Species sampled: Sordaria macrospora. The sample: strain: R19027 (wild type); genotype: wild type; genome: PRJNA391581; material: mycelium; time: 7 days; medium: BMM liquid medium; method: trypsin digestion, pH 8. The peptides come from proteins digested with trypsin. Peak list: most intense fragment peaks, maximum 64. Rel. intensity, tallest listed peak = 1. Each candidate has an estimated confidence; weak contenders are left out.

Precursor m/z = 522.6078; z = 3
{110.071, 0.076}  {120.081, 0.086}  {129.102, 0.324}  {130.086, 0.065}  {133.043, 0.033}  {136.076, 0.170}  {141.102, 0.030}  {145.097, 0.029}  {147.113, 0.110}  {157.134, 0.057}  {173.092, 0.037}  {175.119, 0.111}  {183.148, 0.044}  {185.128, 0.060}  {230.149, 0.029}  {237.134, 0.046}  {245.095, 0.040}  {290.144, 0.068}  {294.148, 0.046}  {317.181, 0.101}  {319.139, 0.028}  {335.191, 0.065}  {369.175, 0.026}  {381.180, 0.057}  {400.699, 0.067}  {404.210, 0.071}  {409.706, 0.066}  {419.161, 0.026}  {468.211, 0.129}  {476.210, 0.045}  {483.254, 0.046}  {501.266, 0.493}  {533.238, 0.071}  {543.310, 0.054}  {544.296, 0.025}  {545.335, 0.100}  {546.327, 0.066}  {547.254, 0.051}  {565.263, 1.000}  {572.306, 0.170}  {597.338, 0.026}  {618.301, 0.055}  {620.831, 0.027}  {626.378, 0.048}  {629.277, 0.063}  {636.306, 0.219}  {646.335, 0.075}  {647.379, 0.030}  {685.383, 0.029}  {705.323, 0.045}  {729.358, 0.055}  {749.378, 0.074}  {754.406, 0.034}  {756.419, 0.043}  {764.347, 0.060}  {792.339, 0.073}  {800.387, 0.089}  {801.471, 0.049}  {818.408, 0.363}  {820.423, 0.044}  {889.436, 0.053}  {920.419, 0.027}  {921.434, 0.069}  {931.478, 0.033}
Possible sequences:
#1 GWRDNYKTPISTK (confidence 90%)
Chemical formula: C70H108N20O21 | Calculated monoisotopic mass: 1564.7998 Da | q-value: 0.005
Interpreted peaks: y1-H2O 129.102, y1-NH3 130.086, immonium Y 136.076, y1 147.113, y2-H2O 230.149, y3-H2O 317.181, y3 335.191, b5 629.277, a6 764.347, b6 792.339